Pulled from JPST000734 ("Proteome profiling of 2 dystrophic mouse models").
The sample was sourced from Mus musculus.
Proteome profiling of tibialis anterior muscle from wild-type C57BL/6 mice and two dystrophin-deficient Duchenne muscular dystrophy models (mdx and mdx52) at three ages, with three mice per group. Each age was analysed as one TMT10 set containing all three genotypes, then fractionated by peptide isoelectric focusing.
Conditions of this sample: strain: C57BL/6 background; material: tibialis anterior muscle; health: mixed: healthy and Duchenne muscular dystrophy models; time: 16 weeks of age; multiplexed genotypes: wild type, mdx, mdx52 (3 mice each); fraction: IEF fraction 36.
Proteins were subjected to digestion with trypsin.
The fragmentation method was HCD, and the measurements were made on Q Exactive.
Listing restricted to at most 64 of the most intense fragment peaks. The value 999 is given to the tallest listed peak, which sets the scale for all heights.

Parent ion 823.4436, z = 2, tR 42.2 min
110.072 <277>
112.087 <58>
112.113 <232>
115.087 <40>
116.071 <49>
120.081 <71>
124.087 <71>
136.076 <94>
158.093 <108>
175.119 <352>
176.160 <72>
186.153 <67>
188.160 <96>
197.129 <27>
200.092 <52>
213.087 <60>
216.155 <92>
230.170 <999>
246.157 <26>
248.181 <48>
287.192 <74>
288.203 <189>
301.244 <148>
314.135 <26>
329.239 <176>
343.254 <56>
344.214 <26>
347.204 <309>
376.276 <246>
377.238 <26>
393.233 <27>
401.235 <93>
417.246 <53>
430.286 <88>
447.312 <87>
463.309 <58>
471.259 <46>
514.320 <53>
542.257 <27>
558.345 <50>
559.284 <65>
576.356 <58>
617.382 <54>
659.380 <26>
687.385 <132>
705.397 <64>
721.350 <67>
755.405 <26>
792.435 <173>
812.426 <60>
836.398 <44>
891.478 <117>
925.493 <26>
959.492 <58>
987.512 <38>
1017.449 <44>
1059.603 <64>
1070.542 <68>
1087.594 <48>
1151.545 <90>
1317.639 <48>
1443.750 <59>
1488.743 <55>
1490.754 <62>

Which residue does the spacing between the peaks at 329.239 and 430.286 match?
Difference 101.047, in line with threonine (T) (residue mass 101.048).

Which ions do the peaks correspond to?
175.12 is y1 +R; 246.16 is y2 +A; 347.20 is y3 +T; 559.28 is y5 +PD; 755.41 is y7 +PV; 812.43 is y8 +G; 959.49 is y9 +F; 1317.64 is y12 +TQE; 329.24 is b1 +[TMT6plex]-V; 430.29 is b2 +T; 558.35 is b3 +Q; 687.39 is b4 +E; 891.48 is b6 +FG; 1087.59 is b8 +PV; 158.09 is y1-NH3; 542.26 is y5-NH3; 301.24 is a1; 1059.60 is a8; 314.14 is internal PDT; 112.09 is Imm-R-NH3; 120.08 is Imm-F; 230.17 is cleaved tag

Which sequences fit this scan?
[TMT6plex]-VTQEFGPVPDTAR - 0.99